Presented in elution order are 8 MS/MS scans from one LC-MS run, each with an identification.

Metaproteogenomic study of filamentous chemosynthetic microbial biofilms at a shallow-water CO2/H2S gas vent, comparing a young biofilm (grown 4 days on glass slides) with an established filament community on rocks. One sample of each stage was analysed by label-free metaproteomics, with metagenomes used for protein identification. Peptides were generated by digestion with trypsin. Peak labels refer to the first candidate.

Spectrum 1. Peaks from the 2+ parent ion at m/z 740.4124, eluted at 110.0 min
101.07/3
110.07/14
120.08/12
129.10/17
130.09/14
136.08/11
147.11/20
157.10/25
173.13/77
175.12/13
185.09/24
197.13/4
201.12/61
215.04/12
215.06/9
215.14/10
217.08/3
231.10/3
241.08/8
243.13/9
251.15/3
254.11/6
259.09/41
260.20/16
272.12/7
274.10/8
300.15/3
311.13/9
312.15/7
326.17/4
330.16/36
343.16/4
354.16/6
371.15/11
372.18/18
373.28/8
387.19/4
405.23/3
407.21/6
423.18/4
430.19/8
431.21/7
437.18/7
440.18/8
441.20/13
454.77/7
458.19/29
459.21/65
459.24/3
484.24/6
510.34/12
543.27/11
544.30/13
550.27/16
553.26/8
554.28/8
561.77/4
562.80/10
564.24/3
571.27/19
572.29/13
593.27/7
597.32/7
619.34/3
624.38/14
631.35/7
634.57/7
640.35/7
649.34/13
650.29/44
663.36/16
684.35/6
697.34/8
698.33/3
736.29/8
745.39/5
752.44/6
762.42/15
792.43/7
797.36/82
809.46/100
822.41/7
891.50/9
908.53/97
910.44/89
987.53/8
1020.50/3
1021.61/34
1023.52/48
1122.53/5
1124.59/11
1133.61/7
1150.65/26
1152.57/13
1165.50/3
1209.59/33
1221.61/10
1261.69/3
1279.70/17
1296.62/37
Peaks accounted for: [(101.07, "Imm-Q"), (110.07, "Imm-H"), (129.10, "y1-H2O+"), (130.09, "y1-NH3+"), (147.11, "y1+"), (157.10, "internal VG"), (173.13, "a2+"), (201.12, "b2+"), (215.14, "internal LE-CO"), (231.10, "internal EE-CO"), (241.08, "internal EE-H2O"), (243.13, "internal LE"), (251.15, "internal HL"), (259.09, "internal EE"), (260.20, "y2+"), (312.15, "b3-H2O+"), (330.16, "b3+"), (354.16, "internal LEE-H2O"), (372.18, "internal LEE"), (373.28, "y3+"), (405.23, "y7++"), (431.21, "a4+"), (441.20, "b4-H2O+"), (454.77, "y8++"), (459.21, "b4+"), (510.34, "y4+"), (544.30, "a5+"), (572.29, "b5+"), (624.38, "y5+"), (631.35, "y11-H2O++"), (640.35, "y11++"), (752.44, "y6+"), (792.43, "y7-NH3+"), (809.46, "y7+"), (891.50, "y8-NH3+"), (908.53, "y8+"), (1021.61, "y9+"), (1150.65, "y10+"), (1261.69, "y11-H2O+"), (1279.70, "y11+")]
Proposed peptide: SLEEIVGQNHLLK
Match confidence: 99%
PTMs: none
Mass error: +0.6 ppm
Intensity explained: 52%

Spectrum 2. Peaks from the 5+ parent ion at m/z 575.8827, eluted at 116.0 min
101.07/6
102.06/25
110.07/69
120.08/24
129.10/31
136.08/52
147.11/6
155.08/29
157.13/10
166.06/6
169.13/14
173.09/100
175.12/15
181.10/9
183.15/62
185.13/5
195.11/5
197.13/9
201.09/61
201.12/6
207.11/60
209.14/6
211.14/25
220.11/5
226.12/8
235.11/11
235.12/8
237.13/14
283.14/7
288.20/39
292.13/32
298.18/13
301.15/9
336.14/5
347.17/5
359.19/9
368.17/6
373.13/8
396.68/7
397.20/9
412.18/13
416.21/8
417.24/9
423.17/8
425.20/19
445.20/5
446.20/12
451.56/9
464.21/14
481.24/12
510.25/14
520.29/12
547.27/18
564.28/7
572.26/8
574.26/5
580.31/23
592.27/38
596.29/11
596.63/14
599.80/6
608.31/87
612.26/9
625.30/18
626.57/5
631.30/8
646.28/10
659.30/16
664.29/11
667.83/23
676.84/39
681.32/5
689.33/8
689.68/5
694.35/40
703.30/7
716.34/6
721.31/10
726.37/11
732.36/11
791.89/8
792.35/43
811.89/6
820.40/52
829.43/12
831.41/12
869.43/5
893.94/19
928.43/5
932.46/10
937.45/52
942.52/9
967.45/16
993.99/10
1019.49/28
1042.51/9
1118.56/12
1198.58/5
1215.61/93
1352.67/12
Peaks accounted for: [(102.06, "Imm-E"), (110.07, "Imm-H"), (120.08, "Imm-F"), (136.08, "Imm-Y"), (169.13, "internal PV-CO"), (173.09, "a2+"), (175.12, "y1+"), (183.15, "internal PL-CO"), (197.13, "internal PV"), (201.09, "b2+"), (201.12, "internal LS"), (207.11, "internal SF-CO"), (209.14, "internal VH-CO"), (211.14, "internal PL"), (235.11, "internal SF"), (235.12, "internal HP"), (237.13, "internal VH"), (288.20, "y2+"), (292.13, "internal SFG"), (298.18, "internal PLS"), (336.14, "internal FGM"), (368.17, "internal MVH"), (396.68, "b7++"), (416.21, "y6++"), (417.24, "y3+"), (423.17, "internal SFGM"), (425.20, "internal GMVH"), (445.20, "b8++"), (451.56, "y11+++"), (510.25, "y8++"), (547.27, "y14+++"), (580.31, "y4+"), (596.29, "y15+++"), (596.63, "y15+++ 13C"), (599.80, "y10-NH3++"), (608.31, "y10++"), (625.30, "y16+++"), (667.83, "y11-H2O++"), (676.84, "y11++"), (694.35, "y5+"), (726.37, "y12++"), (791.89, "y13++"), (792.35, "b7+"), (811.89, "y14-NH3++"), (820.40, "y14++"), (831.41, "y6+"), (893.94, "y15++"), (932.46, "y7+"), (937.45, "y16++"), (993.99, "y17++"), (1019.49, "y8+"), (1042.51, "y18++"), (1118.56, "y9+"), (1198.58, "y10-NH3+"), (1215.61, "y10+"), (1352.67, "y11+")]
Proposed peptide: AEGENYKPLSFGMVHPVSTHNYELR
Match confidence: 99%
PTMs: none
Mass error: +0.4 ppm
Intensity explained: 76%

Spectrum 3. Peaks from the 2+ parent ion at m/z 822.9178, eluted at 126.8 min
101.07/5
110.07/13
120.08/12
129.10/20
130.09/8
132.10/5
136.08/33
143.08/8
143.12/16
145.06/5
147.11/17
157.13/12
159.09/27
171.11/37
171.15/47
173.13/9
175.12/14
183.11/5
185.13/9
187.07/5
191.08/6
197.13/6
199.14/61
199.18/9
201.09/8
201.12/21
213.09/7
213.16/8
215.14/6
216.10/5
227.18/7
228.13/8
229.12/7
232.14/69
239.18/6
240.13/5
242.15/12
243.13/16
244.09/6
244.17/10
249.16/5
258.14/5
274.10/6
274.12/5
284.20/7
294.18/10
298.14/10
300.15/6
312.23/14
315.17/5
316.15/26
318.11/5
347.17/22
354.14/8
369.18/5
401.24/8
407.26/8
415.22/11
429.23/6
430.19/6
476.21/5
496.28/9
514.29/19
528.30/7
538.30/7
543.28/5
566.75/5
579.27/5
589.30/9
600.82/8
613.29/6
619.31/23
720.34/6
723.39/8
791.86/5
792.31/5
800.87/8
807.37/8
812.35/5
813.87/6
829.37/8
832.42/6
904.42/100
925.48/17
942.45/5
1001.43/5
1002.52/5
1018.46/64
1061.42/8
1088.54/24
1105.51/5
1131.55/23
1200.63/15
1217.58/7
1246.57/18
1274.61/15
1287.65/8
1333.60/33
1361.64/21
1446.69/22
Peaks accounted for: [(120.08, "Imm-F"), (129.10, "y1-H2O+"), (130.09, "y1-NH3+"), (136.08, "Imm-Y"), (143.12, "a2+"), (147.11, "y1+"), (171.11, "b2+"), (284.20, "b3+"), (294.18, "y2+"), (407.26, "y3+"), (538.30, "y4+"), (723.39, "y6+"), (925.48, "y8+"), (1088.54, "y9+"), (1217.58, "y10+"), (1274.61, "y11+"), (1361.64, "y12+")]
Proposed peptide: VALSGEYTTNAMLFK
Match confidence: 99%
PTMs: none
Mass error: -1.1 ppm
Intensity explained: 20%

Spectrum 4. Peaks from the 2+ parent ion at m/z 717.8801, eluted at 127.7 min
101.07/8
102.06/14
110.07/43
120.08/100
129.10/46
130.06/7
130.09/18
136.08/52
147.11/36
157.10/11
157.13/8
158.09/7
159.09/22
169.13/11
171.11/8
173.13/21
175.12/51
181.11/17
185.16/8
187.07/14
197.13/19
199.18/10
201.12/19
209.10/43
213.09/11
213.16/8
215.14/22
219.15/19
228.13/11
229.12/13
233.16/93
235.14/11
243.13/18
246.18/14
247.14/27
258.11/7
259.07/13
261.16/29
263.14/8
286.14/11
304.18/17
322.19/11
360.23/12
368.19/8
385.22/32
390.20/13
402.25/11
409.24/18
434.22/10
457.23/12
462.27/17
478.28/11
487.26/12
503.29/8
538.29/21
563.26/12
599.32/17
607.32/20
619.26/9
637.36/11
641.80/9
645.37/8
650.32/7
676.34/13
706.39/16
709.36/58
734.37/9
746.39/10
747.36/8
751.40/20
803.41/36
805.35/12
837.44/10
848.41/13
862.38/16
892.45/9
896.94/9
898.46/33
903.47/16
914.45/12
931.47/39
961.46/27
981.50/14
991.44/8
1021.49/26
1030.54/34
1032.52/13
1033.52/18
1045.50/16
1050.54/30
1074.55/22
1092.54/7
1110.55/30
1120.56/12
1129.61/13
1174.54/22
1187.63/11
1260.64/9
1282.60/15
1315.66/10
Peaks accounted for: [(101.07, "Imm-Q"), (102.06, "Imm-E"), (120.08, "Imm-F"), (158.09, "y1-NH3+"), (175.12, "y1+"), (368.19, "b3-NH3+"), (385.22, "b3+"), (402.25, "y3+"), (645.37, "b5+"), (709.36, "precursor-NH3++"), (903.47, "y7+"), (1032.52, "y8-H2O+"), (1033.52, "b8+"), (1050.54, "y8+"), (1260.64, "b10+")]
Proposed peptide: RLDFLMQELNR
Match confidence: 95%
PTMs: none
Mass error: +0.5 ppm
Intensity explained: 20%

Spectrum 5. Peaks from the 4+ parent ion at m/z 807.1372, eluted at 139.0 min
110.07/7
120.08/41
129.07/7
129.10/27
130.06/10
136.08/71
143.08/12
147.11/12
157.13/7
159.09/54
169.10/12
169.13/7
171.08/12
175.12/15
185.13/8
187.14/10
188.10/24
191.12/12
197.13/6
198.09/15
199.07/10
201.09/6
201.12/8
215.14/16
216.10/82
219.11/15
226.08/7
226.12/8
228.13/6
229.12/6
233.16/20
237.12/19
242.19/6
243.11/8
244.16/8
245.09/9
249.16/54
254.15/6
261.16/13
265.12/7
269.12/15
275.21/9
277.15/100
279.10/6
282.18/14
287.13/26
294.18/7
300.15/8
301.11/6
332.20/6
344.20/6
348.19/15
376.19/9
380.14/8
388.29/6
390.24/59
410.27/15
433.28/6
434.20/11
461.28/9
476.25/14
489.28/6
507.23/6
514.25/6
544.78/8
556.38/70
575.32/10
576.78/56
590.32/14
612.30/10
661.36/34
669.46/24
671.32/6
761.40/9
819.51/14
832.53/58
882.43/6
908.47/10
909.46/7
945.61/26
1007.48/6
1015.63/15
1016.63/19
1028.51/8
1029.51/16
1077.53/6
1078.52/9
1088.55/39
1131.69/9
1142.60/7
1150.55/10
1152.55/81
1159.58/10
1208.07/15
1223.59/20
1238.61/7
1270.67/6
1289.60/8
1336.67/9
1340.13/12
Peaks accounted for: [(120.08, "Imm-F"), (129.10, "y1-H2O+"), (136.08, "Imm-Y"), (147.11, "y1+"), (159.09, "Imm-W"), (188.10, "a2+"), (198.09, "b2-H2O+"), (199.07, "b2-NH3+"), (216.10, "b2+"), (269.12, "b3-H2O+"), (275.21, "y2+"), (282.18, "internal LPA"), (287.13, "b3+"), (332.20, "internal AFL"), (380.14, "internal TYD"), (388.29, "y3+"), (390.24, "internal LYL"), (410.27, "internal PALK"), (434.20, "b4+"), (556.38, "y5+"), (669.46, "y6+"), (832.53, "y7+"), (945.61, "y8+"), (1131.69, "y9+"), (1150.55, "y19++"), (1208.07, "y20++"), (1289.60, "y21++"), (1340.13, "y22++")]
Proposed peptide: NTAFLTYDYDDSSKDDDQWLYLPALKK
Match confidence: 99%
PTMs: none
Mass error: +0.2 ppm
Intensity explained: 43%

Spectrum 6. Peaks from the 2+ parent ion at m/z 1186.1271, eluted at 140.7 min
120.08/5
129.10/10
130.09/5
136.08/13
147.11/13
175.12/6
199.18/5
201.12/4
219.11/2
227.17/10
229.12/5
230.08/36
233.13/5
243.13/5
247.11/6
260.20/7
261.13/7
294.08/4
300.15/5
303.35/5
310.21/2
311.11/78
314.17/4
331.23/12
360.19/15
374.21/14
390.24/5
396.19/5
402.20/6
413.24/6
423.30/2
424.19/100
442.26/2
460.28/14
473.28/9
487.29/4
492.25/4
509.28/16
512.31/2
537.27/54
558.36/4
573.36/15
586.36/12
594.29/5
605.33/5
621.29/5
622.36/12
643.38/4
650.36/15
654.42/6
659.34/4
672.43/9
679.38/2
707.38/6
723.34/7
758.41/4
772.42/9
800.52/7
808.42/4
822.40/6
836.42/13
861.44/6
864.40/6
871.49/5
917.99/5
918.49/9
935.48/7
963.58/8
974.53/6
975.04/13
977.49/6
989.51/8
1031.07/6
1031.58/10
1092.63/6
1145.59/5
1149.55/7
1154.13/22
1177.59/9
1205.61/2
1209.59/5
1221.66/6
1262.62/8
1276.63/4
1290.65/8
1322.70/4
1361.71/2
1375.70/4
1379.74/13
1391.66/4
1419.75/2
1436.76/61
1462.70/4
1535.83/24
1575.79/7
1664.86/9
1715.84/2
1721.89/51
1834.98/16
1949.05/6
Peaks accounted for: [(129.10, "y1-H2O+"), (130.09, "y1-NH3+"), (136.08, "Imm-Y"), (147.11, "y1+"), (199.18, "internal IL-CO"), (201.12, "internal EV-CO"), (227.17, "internal IL"), (229.12, "internal EV"), (233.13, "internal M(+15.99)I-CO"), (243.13, "internal IE"), (247.11, "b2-CH4SO+"), (260.20, "y2+"), (261.13, "internal M(+15.99)I"), (300.15, "internal LGE"), (311.11, "b2+"), (314.17, "internal IEA"), (331.23, "y3+"), (360.19, "b3-CH4SO+"), (374.21, "internal M(+15.99)IL"), (396.19, "a3+"), (413.24, "internal LLGE"), (424.19, "b3+"), (442.26, "y4-H2O+"), (460.28, "y4+"), (473.28, "b4-CH4SO+"), (487.29, "internal M(+15.99)ILL"), (509.28, "a4+"), (537.27, "b4+"), (573.36, "y5+"), (586.36, "b5-CH4SO+"), (622.36, "a5+"), (643.38, "b6-CH4SO+"), (650.36, "b5+"), (654.42, "y6-H2O+"), (672.43, "y6+"), (679.38, "a6+"), (707.38, "b6+"), (772.42, "b7-CH4SO+"), (800.52, "y7+"), (808.42, "a7+"), (836.42, "b7+"), (861.44, "y16++"), (871.49, "b8-CH4SO+"), (917.99, "y17++"), (918.49, "y17++ 13C"), (935.48, "b8+"), (963.58, "y8+"), (974.53, "y18++"), (975.04, "y18++ 13C"), (1031.07, "y19++"), (1031.58, "y19++ 13C"), (1092.63, "y9+"), (1154.13, "precursor-CH4SO++"), (1221.66, "y10+"), (1379.74, "y12+"), (1436.76, "y13+"), (1535.83, "y14+"), (1664.86, "y15+"), (1721.89, "y16+"), (1834.98, "y17+")]
Proposed peptide: YM(+15.99)ILLGEVGGTEEYKVIEAIK
Match confidence: 99%
PTMs: oxidation on M2
Mass error: +0.2 ppm
Intensity explained: 79%

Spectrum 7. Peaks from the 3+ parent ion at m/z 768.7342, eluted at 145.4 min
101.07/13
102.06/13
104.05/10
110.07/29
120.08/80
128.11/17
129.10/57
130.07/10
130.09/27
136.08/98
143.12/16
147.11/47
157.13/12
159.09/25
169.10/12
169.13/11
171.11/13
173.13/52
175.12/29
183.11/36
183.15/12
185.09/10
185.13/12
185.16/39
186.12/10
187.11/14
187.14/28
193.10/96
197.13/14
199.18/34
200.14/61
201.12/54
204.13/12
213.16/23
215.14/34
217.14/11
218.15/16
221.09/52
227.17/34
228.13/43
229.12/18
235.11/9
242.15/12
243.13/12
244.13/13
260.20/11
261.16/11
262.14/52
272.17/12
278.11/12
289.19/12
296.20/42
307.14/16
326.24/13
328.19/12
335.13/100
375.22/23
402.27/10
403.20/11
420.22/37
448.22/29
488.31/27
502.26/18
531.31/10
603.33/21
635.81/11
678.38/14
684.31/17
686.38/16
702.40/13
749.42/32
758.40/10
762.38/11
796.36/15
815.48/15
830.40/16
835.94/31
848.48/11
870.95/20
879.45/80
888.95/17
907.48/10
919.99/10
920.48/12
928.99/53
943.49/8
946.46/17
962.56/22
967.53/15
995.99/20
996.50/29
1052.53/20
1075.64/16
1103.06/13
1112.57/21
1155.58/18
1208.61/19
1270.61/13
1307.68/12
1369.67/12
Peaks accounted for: [(102.06, "Imm-E"), (110.07, "Imm-H"), (120.08, "Imm-F"), (129.10, "y1-H2O+"), (130.09, "y1-NH3+"), (147.11, "y1+"), (173.13, "a2+"), (183.11, "b2-H2O+"), (200.14, "y2-H2O+"), (201.12, "b2+"), (218.15, "y2+"), (242.15, "internal AVA"), (289.19, "y3+"), (296.20, "b3-H2O+"), (328.19, "internal LVD"), (402.27, "y4+"), (531.31, "y5+"), (678.38, "y6+"), (749.42, "y7+"), (758.40, "y15++"), (848.48, "y8+"), (888.95, "y18++"), (946.46, "y19++"), (995.99, "y20++"), (996.50, "y20++ 13C"), (1052.53, "y21++"), (1103.06, "y22++"), (1208.61, "y12+"), (1307.68, "y13+")]
Proposed peptide: VTLVDGGFHAVDSSAVAFEIAAK
Match confidence: 99%
PTMs: none
Mass error: +0.4 ppm
Intensity explained: 32%

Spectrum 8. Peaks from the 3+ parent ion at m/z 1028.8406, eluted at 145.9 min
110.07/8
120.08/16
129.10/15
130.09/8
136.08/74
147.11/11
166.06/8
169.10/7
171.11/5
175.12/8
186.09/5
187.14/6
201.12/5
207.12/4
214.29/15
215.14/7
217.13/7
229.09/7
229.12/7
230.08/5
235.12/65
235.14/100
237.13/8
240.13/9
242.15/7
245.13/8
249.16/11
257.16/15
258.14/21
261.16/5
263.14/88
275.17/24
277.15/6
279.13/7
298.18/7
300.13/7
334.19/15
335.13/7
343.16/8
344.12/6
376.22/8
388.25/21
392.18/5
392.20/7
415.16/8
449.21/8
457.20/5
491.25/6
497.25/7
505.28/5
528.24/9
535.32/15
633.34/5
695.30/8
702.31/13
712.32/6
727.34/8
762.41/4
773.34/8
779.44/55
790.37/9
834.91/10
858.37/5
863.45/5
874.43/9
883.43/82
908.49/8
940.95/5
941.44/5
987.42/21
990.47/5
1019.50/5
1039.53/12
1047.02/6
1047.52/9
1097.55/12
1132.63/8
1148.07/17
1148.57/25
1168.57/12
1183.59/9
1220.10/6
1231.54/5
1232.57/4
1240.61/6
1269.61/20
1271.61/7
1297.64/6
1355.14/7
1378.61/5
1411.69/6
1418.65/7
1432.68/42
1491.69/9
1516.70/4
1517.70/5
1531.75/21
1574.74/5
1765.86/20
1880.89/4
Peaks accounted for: [(110.07, "Imm-H"), (120.08, "Imm-F"), (129.10, "y1-H2O+"), (130.09, "y1-NH3+"), (136.08, "Imm-Y"), (147.11, "y1+"), (186.09, "internal NA"), (187.14, "internal TI-CO"), (201.12, "internal LD-CO"), (207.12, "internal PH-CO"), (215.14, "internal TI"), (229.09, "internal NN"), (229.12, "internal LD"), (230.08, "internal DN"), (235.12, "internal PH"), (235.14, "a2+"), (237.13, "internal HV"), (245.13, "b2-H2O+"), (249.16, "internal YL-CO"), (263.14, "b2+"), (277.15, "internal YL"), (300.13, "internal NNA"), (334.19, "internal PHV"), (343.16, "internal LDN"), (344.12, "internal DNN"), (376.22, "b3+"), (392.18, "internal YLD"), (392.20, "internal PFF"), (415.16, "internal DNNA"), (449.21, "internal VDPH"), (457.20, "internal LDNN"), (491.25, "b4+"), (497.25, "internal PHVY"), (702.31, "b6-NH3+"), (773.34, "b7-NH3+"), (790.37, "b7+"), (834.91, "y13++"), (874.43, "y14-H2O++"), (883.43, "y14++"), (940.95, "y15++"), (990.47, "y16++"), (1047.02, "y17++"), (1047.52, "y17++ 13C"), (1097.55, "y18++"), (1148.07, "y19++"), (1148.57, "y19++ 13C"), (1183.59, "y20++"), (1240.61, "y21++"), (1269.61, "y10+"), (1297.64, "y22++"), (1355.14, "y23++"), (1411.69, "y24++"), (1432.68, "y11+"), (1531.75, "y12+"), (1765.86, "y14+"), (1880.89, "y15+")]
Proposed peptide: VYLDNNATTIVDPHVYDEMEPFFVKK
Match confidence: 99%
PTMs: none
Mass error: +1.6 ppm
Intensity explained: 68%